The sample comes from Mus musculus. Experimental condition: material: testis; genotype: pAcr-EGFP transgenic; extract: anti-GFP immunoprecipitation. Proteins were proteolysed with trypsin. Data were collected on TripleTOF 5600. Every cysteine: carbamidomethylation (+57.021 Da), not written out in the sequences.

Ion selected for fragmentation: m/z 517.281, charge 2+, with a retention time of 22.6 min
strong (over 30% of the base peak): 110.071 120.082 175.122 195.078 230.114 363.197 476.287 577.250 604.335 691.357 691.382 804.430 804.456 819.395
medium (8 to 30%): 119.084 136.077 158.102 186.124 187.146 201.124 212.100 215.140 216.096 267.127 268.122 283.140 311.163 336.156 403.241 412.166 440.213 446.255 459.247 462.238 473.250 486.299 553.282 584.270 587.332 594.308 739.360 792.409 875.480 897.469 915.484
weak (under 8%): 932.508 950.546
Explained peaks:
y(1)	175.122
b(2)-H2O	212.100
b(2)	230.114
y(3)	363.197
y(4)-NH3	459.247
y(4)	476.287
y(5)	604.335
y(6)	691.382
y(7)	804.456
y(8)-NH3	915.484
y(8)	932.508
Proposed peptide: TQLSQLSTR, almost certain
Formula: C42H76N14O16 | Monoisotopic mass: 1032.5564 Da | Explained intensity: 37% | Observed mass: 1032.547 Da | Order taken from the database: S7-T8